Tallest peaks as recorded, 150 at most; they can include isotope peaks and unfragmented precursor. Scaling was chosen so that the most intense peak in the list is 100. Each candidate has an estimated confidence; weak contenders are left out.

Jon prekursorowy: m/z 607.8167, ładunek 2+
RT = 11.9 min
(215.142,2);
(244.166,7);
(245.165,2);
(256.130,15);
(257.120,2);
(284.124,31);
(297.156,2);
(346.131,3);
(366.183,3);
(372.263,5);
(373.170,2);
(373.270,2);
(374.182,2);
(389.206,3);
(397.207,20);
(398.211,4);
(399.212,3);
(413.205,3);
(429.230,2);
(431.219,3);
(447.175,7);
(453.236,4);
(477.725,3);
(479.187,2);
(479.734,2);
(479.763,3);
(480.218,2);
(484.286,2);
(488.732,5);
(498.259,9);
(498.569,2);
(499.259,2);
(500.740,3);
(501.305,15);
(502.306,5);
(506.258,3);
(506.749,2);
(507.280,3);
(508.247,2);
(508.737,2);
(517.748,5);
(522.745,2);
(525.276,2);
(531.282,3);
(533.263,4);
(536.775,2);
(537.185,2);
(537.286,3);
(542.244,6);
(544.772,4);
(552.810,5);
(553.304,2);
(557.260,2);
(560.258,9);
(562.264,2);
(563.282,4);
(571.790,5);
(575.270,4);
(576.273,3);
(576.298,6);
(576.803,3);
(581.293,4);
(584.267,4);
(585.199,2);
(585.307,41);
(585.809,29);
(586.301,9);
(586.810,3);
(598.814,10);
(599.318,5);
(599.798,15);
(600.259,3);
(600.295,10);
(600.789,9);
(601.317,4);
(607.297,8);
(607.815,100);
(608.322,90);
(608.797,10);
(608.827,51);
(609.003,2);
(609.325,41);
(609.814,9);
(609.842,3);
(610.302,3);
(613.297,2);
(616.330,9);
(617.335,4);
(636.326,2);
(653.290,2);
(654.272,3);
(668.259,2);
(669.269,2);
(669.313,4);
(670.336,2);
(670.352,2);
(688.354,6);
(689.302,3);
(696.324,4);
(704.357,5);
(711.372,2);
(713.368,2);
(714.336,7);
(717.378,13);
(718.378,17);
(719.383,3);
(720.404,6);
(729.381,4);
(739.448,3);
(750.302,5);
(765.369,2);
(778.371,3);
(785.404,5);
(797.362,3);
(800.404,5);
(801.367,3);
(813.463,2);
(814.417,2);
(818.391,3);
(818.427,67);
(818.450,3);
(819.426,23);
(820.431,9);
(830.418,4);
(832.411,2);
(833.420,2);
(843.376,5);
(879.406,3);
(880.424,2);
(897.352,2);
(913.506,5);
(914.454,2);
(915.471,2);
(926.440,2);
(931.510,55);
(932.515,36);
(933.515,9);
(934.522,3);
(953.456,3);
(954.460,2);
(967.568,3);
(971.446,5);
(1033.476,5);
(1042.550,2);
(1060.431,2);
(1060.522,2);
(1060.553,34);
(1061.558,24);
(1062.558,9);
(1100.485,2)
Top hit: (cam)-PELTTDEKPK
Certainty: likely
Neutral mass: 1213.619 Da
Ion assignments:
607.82  prec++
608.32  prec++ isotope
818.43  y7
931.51  y8
608.83  prec++ 2nd isotope
609.33  prec++ 3rd isotope
932.52  y8 isotope
1060.55  y9
284.12  b2
1061.56  y9 isotope
819.43  y7 isotope
397.21  b3
256.13  a2
501.31  y4
717.38  y6
598.81  prec-H2O++
933.52  y8 2nd isotope
498.26  b4
616.33  y5
820.43  y7 2nd isotope
1062.56  y9 2nd isotope
714.34  b6
244.17  y2
447.18  TTDE internal
599.32  prec-H2O++ isotope
843.38  b7
372.26  y3
913.51  y8-H2O
502.31  y4 isotope
696.32  b6-H2O
398.21  b3 isotope
581.29  b5-H2O
617.34  y5 isotope
953.46  b8-H2O
477.73  b8-NH3++
934.52  y8 3rd isotope
373.27  y3 isotope
373.17  DEK internal
954.46  b8-H2O isotope
499.26  b4 isotope
1042.55  y9-H2O

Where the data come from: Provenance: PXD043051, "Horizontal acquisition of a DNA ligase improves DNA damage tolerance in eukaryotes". Species of origin: Adineta vaga. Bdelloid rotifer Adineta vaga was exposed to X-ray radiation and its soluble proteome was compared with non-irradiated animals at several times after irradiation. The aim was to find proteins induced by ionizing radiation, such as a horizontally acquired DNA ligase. Sample conditions: material: whole animal soluble protein extract. Peptides were produced with trypsin as the protease. The data come from timsTOF Pro.